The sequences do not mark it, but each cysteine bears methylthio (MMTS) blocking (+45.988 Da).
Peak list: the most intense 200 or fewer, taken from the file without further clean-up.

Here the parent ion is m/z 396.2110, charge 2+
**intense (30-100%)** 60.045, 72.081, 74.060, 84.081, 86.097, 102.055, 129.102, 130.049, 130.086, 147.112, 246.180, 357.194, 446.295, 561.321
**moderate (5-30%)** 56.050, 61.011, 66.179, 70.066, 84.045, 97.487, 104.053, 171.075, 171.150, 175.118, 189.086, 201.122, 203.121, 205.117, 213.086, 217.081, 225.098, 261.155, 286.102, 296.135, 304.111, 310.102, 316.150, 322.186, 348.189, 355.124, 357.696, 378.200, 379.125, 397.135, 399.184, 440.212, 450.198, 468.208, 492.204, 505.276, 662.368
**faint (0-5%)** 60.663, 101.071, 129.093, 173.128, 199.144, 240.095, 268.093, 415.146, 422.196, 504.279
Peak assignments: 147.112 -> y1 +K; 246.180 -> y2 +V; 446.295 -> y4 +SI; 561.321 -> y5 +D; 662.368 -> y6 +T; 130.049 -> b1 +(+42.01)-S; 129.102 -> y1-H2O; 130.086 -> y1-NH3; 213.086 -> b2-H2O; 415.146 -> b4-H2O; 102.055 -> a1; 173.128 -> internal SI-CO; 189.086 -> internal TD-CO; 201.122 -> internal SI; 217.081 -> internal TD; 286.102 -> internal TDS-H2O; 304.111 -> internal TDS; 316.150 -> internal DSI; 60.045 -> imm S; 72.081 -> imm V; 74.060 -> imm T; 84.081 -> imm K-NH3; 86.097 -> imm L/I
Leading candidate: (+42.01)-STDSIVK
Estimated probability: 0.99
Other possibilities: none in contention
Molecular formula: C33H58N8O14
Calculated mass: 790.4072 Da
Mass error: +0.3 ppm
Matched intensity: 60%
Backbone bonds with an ion: 5 of 6
Stretches of unproven order: S4-I5

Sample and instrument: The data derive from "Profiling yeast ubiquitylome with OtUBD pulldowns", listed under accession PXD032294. Material from Saccharomyces cerevisiae was analysed. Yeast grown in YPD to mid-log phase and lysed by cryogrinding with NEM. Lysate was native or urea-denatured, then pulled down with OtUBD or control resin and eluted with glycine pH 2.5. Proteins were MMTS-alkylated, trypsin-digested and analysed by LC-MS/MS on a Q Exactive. The sample: material: whole cell lysate, affinity pulldown eluate; medium: YPD; time: mid-exponential phase. The protease used was trypsin. Data acquired on Q Exactive.